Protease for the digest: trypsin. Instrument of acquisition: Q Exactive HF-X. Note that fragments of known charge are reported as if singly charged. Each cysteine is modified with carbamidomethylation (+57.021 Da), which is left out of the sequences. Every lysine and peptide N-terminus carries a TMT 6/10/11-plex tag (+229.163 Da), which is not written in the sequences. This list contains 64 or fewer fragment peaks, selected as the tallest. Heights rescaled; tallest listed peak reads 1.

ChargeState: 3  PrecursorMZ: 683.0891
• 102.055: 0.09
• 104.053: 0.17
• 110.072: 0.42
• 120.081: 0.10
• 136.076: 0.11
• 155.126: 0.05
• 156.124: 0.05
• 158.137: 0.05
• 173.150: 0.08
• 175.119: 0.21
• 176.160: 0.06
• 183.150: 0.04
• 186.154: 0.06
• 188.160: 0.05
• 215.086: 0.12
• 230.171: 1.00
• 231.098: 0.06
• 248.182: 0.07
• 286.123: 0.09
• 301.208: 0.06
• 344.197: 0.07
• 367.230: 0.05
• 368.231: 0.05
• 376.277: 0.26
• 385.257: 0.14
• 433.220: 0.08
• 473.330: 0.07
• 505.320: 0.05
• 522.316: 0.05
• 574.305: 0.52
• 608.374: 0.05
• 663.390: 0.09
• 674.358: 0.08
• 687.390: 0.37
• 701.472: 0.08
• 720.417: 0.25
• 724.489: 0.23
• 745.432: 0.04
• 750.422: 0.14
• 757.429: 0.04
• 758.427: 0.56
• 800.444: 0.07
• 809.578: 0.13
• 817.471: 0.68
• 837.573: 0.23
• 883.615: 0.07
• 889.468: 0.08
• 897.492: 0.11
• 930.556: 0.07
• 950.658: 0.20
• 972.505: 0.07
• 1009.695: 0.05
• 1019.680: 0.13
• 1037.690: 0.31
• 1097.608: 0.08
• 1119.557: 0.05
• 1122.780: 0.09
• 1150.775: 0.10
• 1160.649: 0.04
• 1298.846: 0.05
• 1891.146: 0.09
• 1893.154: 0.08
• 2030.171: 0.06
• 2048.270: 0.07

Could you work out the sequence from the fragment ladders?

From precursor m/z 683.0891 and charge 3+, the neutral mass comes to 2046.245 Da.

y series, C-terminal residue first, counted from water plus a proton (19.018):
y1 376.277: +357.259 = K(+229.16)
y2 505.320: +129.043 = E
y4 663.390: +158.070 = possibly A + S, or G + T
y5 750.422: +87.032 = S
y6 897.492: +147.070 = F
y8 1097.608: +200.116 = possibly L/I + S, or T + V
Step from the final y ion to the whole peptide (MH+): 949.64 = an unresolved gap

In the b series, reading runs from the N-terminus and begins at a proton (1.007):
b1 367.230: +366.223 = H with the terminal +229.16
b2 724.489: +357.259 = K(+229.16)
b3 837.573: +113.084 = L/I
b4 950.658: +113.085 = L/I
b5 1037.690: +87.032 = S
b6 1150.775: +113.085 = L/I

So far the sequence reads HKLLSLFS(158.070 Da)EK, with masses in place of the unread parts. Leu and Ile weigh the same, so both are written L.

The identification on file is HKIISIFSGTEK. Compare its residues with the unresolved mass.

- GT: calculated 158.069, observed 158.070
Whole peptide: calculated 2046.245 Da, measured 2046.245.

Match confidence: very strong
Peak identities:
- E immonium, 102.06
- H immonium, 110.07
- F immonium, 120.08
- whole tag, 230.17
- b1+, 367.23
- y1+, 376.28
- y2+, 505.32
- y4+, 663.39
- b2+, 724.49
- y5+, 750.42
- a3+, 809.58
- b3+, 837.57
- y6+, 897.49
- b4+, 950.66
- a5+, 1009.70
- b5-H2O+, 1019.68
- b5+, 1037.69
- y8+, 1097.61
- a6+, 1122.78
- b6+, 1150.78